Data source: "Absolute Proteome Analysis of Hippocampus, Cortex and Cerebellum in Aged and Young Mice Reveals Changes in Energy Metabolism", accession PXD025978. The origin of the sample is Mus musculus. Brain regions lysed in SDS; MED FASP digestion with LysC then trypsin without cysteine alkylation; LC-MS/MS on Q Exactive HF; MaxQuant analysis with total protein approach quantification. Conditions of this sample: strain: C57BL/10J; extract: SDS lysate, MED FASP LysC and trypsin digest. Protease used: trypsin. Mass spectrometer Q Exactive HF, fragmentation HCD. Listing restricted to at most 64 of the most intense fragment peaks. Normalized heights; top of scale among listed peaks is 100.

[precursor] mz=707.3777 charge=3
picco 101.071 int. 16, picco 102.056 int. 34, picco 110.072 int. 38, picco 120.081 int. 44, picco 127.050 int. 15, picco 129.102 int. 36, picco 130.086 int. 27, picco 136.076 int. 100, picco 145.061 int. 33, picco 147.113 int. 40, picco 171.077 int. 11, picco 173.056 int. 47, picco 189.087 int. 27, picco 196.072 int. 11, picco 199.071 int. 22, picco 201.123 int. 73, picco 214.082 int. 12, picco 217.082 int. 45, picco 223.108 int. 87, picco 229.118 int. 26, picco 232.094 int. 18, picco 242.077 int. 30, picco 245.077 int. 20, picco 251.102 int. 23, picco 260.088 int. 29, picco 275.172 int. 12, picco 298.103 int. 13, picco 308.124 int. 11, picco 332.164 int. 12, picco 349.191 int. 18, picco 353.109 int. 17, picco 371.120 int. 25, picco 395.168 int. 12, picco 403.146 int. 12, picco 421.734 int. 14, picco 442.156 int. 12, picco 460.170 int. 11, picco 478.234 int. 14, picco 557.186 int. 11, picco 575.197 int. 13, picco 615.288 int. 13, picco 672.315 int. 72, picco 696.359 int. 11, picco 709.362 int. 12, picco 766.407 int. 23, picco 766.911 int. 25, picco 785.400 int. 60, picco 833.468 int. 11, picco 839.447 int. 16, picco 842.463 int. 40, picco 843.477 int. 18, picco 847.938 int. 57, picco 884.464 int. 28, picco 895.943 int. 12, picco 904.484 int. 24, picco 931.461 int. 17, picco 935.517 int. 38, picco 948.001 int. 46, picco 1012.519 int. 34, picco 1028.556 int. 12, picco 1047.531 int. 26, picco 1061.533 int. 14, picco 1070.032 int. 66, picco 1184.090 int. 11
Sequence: SYGFNAARLANLPEEVIQK (0.90)
PTMs: none
Formula: C95H150N26O29
Calculated mass: 2119.1062 Da
Share of listed intensity explained: 31%
Bonds covered: 6 of 18
From protein: DNA mismatch repair protein Msh6 (Msh6, P54276)
Position in protein: 1295-1313
Protein's organism: Mus musculus
Measured neutral mass: 2119.111 Da
Order not fixed by the main ion series: S1-Y2, N5-L12, P13-I17
Peak annotations:
mz,ion
147.113,y(1) +K
275.172,y(2) +Q
842.463,y(7)
421.734,y(7)^2
833.468,y(15)^2
935.517,y(17)^2 +GF
251.102,b(2) +SY
308.124,b(3) +G
129.102,y(1)-18
130.086,y(1)-17
223.108,a(2)
696.359,int. PEEVIQ
101.071,Imm-Q
102.056,Imm-E
120.081,Imm-F
136.076,Imm-Y